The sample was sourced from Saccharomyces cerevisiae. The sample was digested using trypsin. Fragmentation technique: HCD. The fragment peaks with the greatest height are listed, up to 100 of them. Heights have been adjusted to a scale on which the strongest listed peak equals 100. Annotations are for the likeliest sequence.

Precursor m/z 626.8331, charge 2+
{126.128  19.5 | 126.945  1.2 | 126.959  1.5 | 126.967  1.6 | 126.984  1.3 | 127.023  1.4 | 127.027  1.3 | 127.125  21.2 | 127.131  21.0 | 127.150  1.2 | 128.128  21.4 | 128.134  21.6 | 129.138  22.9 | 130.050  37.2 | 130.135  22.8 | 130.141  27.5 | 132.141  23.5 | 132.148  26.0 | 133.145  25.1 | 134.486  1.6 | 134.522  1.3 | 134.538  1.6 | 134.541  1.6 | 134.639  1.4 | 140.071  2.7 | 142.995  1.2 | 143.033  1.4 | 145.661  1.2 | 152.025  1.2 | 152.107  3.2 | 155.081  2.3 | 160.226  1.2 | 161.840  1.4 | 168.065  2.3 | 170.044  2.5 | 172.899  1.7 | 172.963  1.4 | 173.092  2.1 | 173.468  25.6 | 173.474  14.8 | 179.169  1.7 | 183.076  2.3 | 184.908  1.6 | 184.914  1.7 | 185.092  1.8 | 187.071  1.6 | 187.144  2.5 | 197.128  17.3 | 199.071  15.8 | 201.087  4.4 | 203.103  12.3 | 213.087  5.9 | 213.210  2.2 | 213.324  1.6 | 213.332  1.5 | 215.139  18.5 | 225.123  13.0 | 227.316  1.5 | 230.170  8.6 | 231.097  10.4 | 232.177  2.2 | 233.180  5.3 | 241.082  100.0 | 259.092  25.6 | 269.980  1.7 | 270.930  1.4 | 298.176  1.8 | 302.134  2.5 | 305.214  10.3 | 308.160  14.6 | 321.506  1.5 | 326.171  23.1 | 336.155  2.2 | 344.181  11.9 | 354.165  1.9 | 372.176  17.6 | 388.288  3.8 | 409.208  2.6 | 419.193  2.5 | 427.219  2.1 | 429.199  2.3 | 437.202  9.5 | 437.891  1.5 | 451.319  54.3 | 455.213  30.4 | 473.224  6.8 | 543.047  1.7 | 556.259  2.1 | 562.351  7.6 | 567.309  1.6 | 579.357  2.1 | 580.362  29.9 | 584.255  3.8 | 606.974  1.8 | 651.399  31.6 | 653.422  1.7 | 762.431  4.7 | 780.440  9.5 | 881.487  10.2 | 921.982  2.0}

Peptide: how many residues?
Its length is 8 residues.

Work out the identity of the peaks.
451.319: y1 | 580.362: y2 | 651.399: y3 | 780.440: y4 | 881.487: y5 | 130.050: b1 | 259.092: b2 | 372.176: b3 | 473.224: b4 | 562.351: y2-18 | 762.431: y4-18 | 241.082: b2-18 | 354.165: b3-18 | 455.213: b4-18 | 584.255: b5-18 | 231.097: a2 | 344.181: a3 | 173.092: internal EA-28 | 183.076: internal EA-18 | 187.144: internal LT-28 | 197.128: internal LT-18 | 201.087: internal EA | 215.139: internal LT | 302.134: internal TEA | 305.214: tag ion

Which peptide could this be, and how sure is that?
- (ac)-SELTEAEK(itraq8) [99%]

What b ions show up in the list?
b1, b2, b3 and b4.